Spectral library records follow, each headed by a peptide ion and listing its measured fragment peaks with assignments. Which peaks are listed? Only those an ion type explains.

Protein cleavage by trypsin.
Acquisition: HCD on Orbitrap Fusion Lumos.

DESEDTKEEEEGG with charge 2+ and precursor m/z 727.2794
moz=133.061 | rel_int=319 | ion=y2
moz=217.082 | rel_int=490 | ion=a2
moz=244.093 | rel_int=384 | ion=y3-H2O
moz=245.077 | rel_int=924 | ion=b2
moz=259.092 | rel_int=128 | ion=int(EE)
moz=262.104 | rel_int=371 | ion=y3
moz=332.109 | rel_int=273 | ion=b3
moz=373.136 | rel_int=82 | ion=y4-H2O
moz=391.146 | rel_int=181 | ion=y4
moz=443.141 | rel_int=232 | ion=b4-H2O
moz=461.151 | rel_int=232 | ion=b4
moz=520.190 | rel_int=79 | ion=y5
moz=576.178 | rel_int=223 | ion=b5
moz=596.235 | rel_int=142 | ion=y11-H2O++
moz=596.729 | rel_int=354 | ion=b10++
moz=605.243 | rel_int=451 | ion=y11++
moz=649.232 | rel_int=153 | ion=y6
moz=652.245 | rel_int=292 | ion=b11-H2O++
moz=661.251 | rel_int=999 | ion=b11++
moz=677.225 | rel_int=245 | ion=b6
moz=680.758 | rel_int=177 | ion=b12-H2O++
moz=689.762 | rel_int=510 | ion=b12++
moz=718.272 | rel_int=890 | ion=precursor-H2O++
moz=777.324 | rel_int=253 | ion=y7
moz=805.323 | rel_int=80 | ion=b7
moz=861.351 | rel_int=120 | ion=y8-NH3
moz=878.374 | rel_int=276 | ion=y8
moz=934.361 | rel_int=125 | ion=b8
moz=993.402 | rel_int=616 | ion=y9
moz=1063.406 | rel_int=479 | ion=b9
moz=1122.443 | rel_int=295 | ion=y10
moz=1191.468 | rel_int=85 | ion=y11-H2O
moz=1192.451 | rel_int=977 | ion=b10
moz=1209.478 | rel_int=895 | ion=y11
moz=1321.488 | rel_int=354 | ion=b11
Conf.: near certain, 99%

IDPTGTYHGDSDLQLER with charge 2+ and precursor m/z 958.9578
moz=175.120 | rel_int=51 | ion=y1
moz=585.290 | rel_int=40 | ion=b6
moz=658.392 | rel_int=38 | ion=y5
moz=745.852 | rel_int=31 | ion=y13++
moz=748.352 | rel_int=32 | ion=b7
moz=835.901 | rel_int=34 | ion=y15-H2O++
moz=836.394 | rel_int=76 | ion=y15-NH3++
moz=844.900 | rel_int=999 | ion=y15++
moz=860.454 | rel_int=33 | ion=y7
moz=885.414 | rel_int=54 | ion=b8
moz=949.960 | rel_int=238 | ion=precursor-H2O++
moz=950.440 | rel_int=211 | ion=precursor-NH3++
moz=1032.499 | rel_int=84 | ion=y9
moz=1169.565 | rel_int=86 | ion=y10
moz=1259.524 | rel_int=59 | ion=b12
moz=1332.624 | rel_int=38 | ion=y11
Conf.: near certain, 99%